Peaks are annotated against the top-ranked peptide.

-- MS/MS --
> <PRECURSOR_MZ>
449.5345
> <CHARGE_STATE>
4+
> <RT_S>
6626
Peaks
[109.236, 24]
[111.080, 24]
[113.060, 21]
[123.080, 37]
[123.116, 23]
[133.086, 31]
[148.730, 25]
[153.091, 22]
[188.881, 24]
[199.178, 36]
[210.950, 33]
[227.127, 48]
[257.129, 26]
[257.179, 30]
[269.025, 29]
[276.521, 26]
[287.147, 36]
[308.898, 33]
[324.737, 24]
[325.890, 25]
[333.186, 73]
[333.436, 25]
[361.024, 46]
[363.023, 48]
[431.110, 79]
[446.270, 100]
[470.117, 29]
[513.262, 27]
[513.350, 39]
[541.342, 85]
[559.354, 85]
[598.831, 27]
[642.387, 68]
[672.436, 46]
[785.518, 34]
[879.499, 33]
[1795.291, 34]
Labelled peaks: 333.186 y3 +TGR | 446.270 y4 +L | 559.354 y5 +I | 672.436 y6 +I | 785.518 y7 +L | 541.342 b5 | 642.387 b6 +T | 879.499 b9-H2O | 513.350 a5
Proposed sequence: LRASITPGTILIILTGR
Reliability: 0.90
Alternatives: none found
PTMs: none
Calculated monoisotopic mass: 1794.1091 Da
Matched intensity: 39%
Bonds covered: 7 of 16
Protein match: Large ribosomal subunit protein eL6 (RPL6, Q02878)
Species: Homo sapiens
Measured neutral mass: 1794.109 Da
Stretches of unproven order: L1-I5, P7-I10, T15-R17

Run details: Sample source (organism): Homo sapiens. Protein digestion was performed with trypsin. Instrument: Q Exactive.